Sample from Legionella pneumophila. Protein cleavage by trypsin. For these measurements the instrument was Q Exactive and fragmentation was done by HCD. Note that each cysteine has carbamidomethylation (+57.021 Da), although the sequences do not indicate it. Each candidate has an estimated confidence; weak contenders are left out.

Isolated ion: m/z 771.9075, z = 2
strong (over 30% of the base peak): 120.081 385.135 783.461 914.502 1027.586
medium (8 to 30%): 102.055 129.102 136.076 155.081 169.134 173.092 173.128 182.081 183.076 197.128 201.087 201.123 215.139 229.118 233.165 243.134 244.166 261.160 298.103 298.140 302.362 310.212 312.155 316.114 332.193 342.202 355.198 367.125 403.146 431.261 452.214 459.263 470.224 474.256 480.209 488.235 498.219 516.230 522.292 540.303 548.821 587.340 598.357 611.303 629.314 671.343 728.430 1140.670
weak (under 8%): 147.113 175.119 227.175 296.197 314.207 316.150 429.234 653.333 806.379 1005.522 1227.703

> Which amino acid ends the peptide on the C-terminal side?
Lysine, i.e. K.

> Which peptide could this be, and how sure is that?
1. EADSLLMPVLTEPK [99%]

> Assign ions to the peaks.
y1 at 147.113, y2 at 244.166, y4 at 474.256, y5 at 587.340, y7 at 783.461, y8 at 914.502, y9 at 1027.586, y10 at 1140.670, y11 at 1227.703, b2 at 201.087, b3 at 316.114, b4 at 403.146, b5 at 516.230, b6 at 629.314, y1-H2O at 129.102, y3-H2O at 355.198, b2-H2O at 183.076, b3-H2O at 298.103, b4-H2O at 385.135, b5-H2O at 498.219, b6-H2O at 611.303, a1 at 102.055, a2 at 173.092, a5 at 488.235, PV-CO internal at 169.134, SL-CO internal at 173.128, PV internal at 197.128, SL internal at 201.123, LT internal at 215.139, LL internal at 227.175, SLL-H2O internal at 296.197, DSL-H2O internal at 298.140, PVL internal at 310.212, SLL internal at 314.207, DSL internal at 316.150, DSLL internal at 429.234, PVLTE internal at 540.303